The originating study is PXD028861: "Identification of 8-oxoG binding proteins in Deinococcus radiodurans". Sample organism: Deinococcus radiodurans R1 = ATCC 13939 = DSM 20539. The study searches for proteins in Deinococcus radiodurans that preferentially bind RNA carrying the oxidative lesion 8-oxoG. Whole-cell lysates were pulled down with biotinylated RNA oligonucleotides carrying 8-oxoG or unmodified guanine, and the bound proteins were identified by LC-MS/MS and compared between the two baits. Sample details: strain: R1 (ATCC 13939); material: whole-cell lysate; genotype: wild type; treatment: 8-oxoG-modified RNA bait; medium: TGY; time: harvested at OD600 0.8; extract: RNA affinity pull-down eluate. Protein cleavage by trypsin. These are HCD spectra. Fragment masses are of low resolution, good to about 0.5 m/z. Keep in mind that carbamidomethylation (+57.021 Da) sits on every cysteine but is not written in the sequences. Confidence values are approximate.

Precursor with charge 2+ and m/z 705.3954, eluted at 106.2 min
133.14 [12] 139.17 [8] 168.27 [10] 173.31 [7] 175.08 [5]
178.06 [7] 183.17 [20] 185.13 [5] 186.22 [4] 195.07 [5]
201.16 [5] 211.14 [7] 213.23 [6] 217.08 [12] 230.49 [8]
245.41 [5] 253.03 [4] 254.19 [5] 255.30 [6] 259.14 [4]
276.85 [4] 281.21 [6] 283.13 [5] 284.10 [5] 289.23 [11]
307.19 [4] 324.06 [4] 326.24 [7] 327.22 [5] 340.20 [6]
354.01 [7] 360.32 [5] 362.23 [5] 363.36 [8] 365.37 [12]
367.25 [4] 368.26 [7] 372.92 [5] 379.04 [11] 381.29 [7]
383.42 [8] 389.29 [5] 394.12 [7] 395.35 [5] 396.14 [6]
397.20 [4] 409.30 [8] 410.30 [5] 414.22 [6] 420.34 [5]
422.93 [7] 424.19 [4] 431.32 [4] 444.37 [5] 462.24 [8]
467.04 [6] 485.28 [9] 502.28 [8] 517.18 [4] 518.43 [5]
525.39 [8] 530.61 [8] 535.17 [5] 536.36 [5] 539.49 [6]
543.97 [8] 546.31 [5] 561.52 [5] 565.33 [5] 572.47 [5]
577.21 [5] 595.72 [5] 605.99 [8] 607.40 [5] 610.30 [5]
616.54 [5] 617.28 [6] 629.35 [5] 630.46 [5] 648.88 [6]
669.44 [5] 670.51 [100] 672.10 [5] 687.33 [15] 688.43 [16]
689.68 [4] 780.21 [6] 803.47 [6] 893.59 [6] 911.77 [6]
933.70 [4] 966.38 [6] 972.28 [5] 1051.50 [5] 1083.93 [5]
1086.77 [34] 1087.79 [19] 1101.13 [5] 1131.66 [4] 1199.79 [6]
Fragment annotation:
y1 175.08
a2 183.17
b2 211.14
y3 289.23
y5 517.18
b5-H2O 518.43
y6 630.46
b8 893.59
y10 1086.77
y10 13C 1087.79
y11 1199.79
Potential peptides:
1. LPLPDLMLIDGGR (confidence 0.99)
Theoretical neutral mass: 1408.7748 Da; Precursor error: +1.0 ppm; Backbone bonds with an ion: 6 of 12; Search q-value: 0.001; From protein: UvrABC system protein C (uvrC, Q9RUN0); Position in protein: 450-462; Measured neutral mass: 1408.776 Da; Order taken from the database: L1-P2, P4-M7, I9-D10